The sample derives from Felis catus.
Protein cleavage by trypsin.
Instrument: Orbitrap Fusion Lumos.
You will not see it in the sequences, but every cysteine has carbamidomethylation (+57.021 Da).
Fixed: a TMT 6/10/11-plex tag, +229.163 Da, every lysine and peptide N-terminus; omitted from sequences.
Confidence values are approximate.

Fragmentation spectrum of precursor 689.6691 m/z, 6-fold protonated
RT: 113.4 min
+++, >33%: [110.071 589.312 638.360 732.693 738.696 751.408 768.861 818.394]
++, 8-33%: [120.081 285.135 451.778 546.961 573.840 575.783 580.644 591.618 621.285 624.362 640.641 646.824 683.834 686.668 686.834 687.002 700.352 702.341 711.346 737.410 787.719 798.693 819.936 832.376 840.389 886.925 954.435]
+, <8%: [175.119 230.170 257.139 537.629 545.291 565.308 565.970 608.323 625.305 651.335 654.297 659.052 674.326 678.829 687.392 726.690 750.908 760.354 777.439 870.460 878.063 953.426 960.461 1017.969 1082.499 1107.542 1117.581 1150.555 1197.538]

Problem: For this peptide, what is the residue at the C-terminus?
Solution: R, that is, arginine.

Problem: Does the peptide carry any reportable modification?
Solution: Modifications to report: none.

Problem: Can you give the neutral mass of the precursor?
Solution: That works out to 4131.971 Da: (m/z − 1.00728) × 6.

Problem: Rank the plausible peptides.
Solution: WEKPFEPEHTTEEDFHVDEDTTVRVPMMSR - 99%

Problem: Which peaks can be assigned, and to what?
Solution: 110.071 (immonium H), 120.081 (immonium F), 175.119 (y1+), 230.170 (cleaved tag), 257.139 (int. FH-CO), 285.135 (int. FH), 451.778 (b3++), 545.291 (b2+), 546.961 (b9+++), 573.840 (b5++), 580.644 (b10+++), 589.312 (y10++), 591.618 (y15+++), 621.285 (y5+), 638.360 (b6++), 640.641 (y16+++), 646.824 (y11++), 686.668 (p-H2O^6), 686.834 (p-NH3^6), 687.002 (p-NH3^6 iso1), 700.352 (b13+++), 702.341 (y6-H2O+), 711.346 (y12++), 738.696 (b14+++), 751.408 (b8++), 760.354 (y13-NH3++), 768.861 (y13++), 787.719 (b15+++), 798.693 (y20+++), 818.394 (y14++), 819.936 (b9++), 832.376 (y21+++), 870.460 (b10++), 878.063 (y22+++), 886.925 (y15++), 953.426 (y24+++), 960.461 (y16++), 1017.969 (y17++), 1082.499 (y18++), 1107.542 (b14++), 1197.538 (y20++)

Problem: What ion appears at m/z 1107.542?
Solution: The m/z 1107.542 peak is b14++, meaning the first 14 residues (WEKPFEPEHTTEED), charge 2+.

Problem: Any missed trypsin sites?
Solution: After R24; 1 in total.

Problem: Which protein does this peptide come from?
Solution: Serpin domain-containing protein (SERPINA4, A0ABI7Y024), residues 285 to 314.